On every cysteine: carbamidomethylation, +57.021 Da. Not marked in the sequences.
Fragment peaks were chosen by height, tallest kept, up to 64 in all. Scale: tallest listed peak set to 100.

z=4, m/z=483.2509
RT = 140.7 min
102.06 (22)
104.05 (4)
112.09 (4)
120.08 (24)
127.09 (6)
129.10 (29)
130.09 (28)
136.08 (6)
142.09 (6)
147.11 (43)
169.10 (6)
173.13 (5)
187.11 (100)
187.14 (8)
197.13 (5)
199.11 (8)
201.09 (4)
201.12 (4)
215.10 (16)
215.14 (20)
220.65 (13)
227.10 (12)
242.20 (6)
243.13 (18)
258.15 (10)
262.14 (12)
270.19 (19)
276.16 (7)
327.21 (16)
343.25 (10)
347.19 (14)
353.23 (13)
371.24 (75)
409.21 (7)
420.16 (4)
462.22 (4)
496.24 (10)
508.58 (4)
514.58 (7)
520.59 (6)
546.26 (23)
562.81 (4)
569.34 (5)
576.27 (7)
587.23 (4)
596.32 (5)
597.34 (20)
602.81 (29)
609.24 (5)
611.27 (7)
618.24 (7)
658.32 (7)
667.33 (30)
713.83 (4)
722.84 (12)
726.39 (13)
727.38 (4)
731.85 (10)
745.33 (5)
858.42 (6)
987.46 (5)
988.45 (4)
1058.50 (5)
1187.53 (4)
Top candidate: RLTPEEIERMVNDAEK
Certainty: very strong
PTMs: none
Formula: C80H136N24O29S
Precursor error: +6.2 ppm
Bond coverage: 12 of 15
Source protein: Endoplasmic reticulum chaperone BiP (HSPA5, P11021)
Residues: 532-547
Organism: Homo sapiens
Precursor neutral mass: 1928.974 Da
Order taken from the database: R1-L2, E8-R9, M10-V11
Ion assignments:
102.06 (22) immonium E
104.05 (4) immonium M
112.09 (4) immonium R-17
120.08 (24) ?
127.09 (6) b2-17(2+)
129.10 (29) y1-18
130.09 (28) y1-17
136.08 (6) ?
142.09 (6) ?
147.11 (43) y1
169.10 (6) ?
173.13 (5) ?
187.11 (100) ?
187.14 (8) internal-LT-28
197.13 (5) internal-LT-18
199.11 (8) internal-TP
201.09 (4) internal-AE
201.12 (4) ?
215.10 (16) ?
215.14 (20) internal-LT
220.65 (13) ?
227.10 (12) internal-PE
242.20 (6) a2
243.13 (18) internal-EI
258.15 (10) y2-18
262.14 (12) ?
270.19 (19) b2
276.16 (7) y2
327.21 (16) ?
343.25 (10) a3
347.19 (14) y3
353.23 (13) b3-18
371.24 (75) b3
409.21 (7) ?
420.16 (4) ?
462.22 (4) y4
496.24 (10) ?
508.58 (4) ?
514.58 (7) ?
520.59 (6) y13(3+)
546.26 (23) y9(2+)
562.81 (4) b9(2+)
569.34 (5) a5
576.27 (7) y5
587.23 (4) ?
596.32 (5) ?
597.34 (20) b5
602.81 (29) y10(2+)
609.24 (5) ?
611.27 (7) ?
618.24 (7) ?
658.32 (7) y11-18(2+)
667.33 (30) y11(2+)
713.83 (4) ?
722.84 (12) y12-18(2+)
726.39 (13) ?
727.38 (4) ?
731.85 (10) y12(2+)
745.33 (5) ?
858.42 (6) ?
987.46 (5) ?
988.45 (4) ?
1058.50 (5) ?
1187.53 (4) ?

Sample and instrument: Sample organism: Homo sapiens. Conditions of this sample: material: colorectal tissue, microdissected cells (FFPE); clinical group: adenoma. Fragmentation | HCD.